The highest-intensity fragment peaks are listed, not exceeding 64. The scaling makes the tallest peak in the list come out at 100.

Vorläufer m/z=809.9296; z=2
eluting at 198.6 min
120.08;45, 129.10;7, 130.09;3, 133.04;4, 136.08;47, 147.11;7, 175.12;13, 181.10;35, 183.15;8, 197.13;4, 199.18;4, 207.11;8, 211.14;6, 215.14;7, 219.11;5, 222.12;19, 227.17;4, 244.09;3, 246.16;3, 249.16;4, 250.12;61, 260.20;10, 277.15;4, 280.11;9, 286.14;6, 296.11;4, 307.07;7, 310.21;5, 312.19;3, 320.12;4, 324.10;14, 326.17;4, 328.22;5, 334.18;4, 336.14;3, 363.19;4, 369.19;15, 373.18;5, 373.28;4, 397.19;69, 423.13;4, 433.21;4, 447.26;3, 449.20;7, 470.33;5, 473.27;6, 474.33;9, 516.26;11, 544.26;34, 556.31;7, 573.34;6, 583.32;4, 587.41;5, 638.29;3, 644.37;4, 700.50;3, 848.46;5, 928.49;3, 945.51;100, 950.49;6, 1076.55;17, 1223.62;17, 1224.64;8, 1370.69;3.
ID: YC(+57.02)FDGLYIITLLK, 99%
Modified residues: carbamidomethylation on C2; Formula: C78H119N15O20S; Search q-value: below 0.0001; Precursor neutral mass: 1617.845 Da; Stretches of unproven order: Y1-C2, F3-Y7
What each peak is:
- y1+, 147.11
- y2+, 260.20
- y3+, 373.28
- y4+, 474.33
- y5+, 587.41
- y6+, 700.50
- b2+, 324.10
- y1-H2O+, 129.10
- y1-NH3+, 130.09
- a2+, 296.11
- DGL internal, 286.14
- IIT-H2O internal, 310.21
- FDG internal, 320.12
- IIT internal, 328.22
- GLY internal, 334.18
- C(+57.02)FD internal, 423.13
- FDGL internal, 433.21
- GLYI internal, 447.26
- DGLY internal, 449.20
- imm F, 120.08
- imm C(cam), 133.04
- imm Y, 136.08

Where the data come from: The sample material stems from Schistosoma mansoni. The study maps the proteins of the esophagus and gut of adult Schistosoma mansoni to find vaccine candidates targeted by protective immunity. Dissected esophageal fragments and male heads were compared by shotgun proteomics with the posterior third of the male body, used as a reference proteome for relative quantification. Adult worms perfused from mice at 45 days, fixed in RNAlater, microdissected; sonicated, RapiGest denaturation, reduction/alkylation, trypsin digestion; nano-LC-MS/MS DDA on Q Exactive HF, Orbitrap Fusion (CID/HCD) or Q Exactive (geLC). Conditions of this sample: material: male head; time: adult, 45 days after mouse infection; sex: male. Protein cleavage by trypsin.